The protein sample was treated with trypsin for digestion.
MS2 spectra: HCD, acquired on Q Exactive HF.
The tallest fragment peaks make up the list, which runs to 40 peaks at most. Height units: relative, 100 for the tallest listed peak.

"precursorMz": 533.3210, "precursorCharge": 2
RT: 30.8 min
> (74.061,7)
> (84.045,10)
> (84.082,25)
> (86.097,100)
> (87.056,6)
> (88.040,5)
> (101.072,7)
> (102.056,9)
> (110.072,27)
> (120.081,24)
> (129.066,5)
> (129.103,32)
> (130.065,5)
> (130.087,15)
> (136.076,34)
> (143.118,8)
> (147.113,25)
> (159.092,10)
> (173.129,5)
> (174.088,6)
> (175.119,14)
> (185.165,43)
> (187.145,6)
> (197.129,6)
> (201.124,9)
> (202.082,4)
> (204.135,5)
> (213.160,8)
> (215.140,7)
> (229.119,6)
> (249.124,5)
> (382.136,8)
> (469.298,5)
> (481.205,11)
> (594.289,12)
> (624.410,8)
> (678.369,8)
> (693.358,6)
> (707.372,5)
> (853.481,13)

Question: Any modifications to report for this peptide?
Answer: The answer is no.

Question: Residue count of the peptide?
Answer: 9 residues.

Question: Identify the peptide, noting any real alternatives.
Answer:
1. LVDEHVLIK: 98%

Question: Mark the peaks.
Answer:
* 86.097 = L/I immonium
* 185.165 = a2
* 129.103 = y1-H2O
* 110.072 = H immonium
* 84.082 = K-NH3 immonium
* 147.113 = y1
* 130.087 = y1-NH3
* 853.481 = y7
* 594.289 = b5
* 481.205 = int(VDEH)
* 84.045 = E-H2O immonium
* 102.056 = E immonium
* 213.160 = b2
* 382.136 = int(DEH)
* 693.358 = b6
* 88.040 = D immonium

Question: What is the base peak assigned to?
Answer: Ion L/I immonium is the peak at m/z 86.097: the immonium ion of leucine or isoleucine.

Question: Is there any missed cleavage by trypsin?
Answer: Zero.